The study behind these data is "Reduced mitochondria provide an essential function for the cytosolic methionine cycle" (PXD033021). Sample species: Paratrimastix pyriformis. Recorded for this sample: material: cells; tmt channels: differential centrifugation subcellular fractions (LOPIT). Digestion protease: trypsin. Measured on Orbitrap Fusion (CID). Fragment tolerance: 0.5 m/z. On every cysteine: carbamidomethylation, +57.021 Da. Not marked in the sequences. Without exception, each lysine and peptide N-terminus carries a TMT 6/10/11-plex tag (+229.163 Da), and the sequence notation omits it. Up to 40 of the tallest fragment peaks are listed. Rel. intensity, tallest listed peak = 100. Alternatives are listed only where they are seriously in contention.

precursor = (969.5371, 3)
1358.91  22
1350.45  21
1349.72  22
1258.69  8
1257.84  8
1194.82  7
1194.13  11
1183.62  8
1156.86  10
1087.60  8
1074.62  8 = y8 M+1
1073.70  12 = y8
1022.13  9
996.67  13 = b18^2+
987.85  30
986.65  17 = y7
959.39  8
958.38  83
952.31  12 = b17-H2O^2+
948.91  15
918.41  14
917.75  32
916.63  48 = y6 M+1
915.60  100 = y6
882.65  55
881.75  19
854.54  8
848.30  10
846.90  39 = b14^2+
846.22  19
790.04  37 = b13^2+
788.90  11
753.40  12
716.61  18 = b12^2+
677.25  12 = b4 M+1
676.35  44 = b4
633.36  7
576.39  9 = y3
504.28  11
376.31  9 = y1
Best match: LGYIPAGQSEDAFIAASAPELSLK (90%)
PTMs: only the fixed ones
Intensity explained: 45%
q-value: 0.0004
Taxon: Paratrimastix pyriformis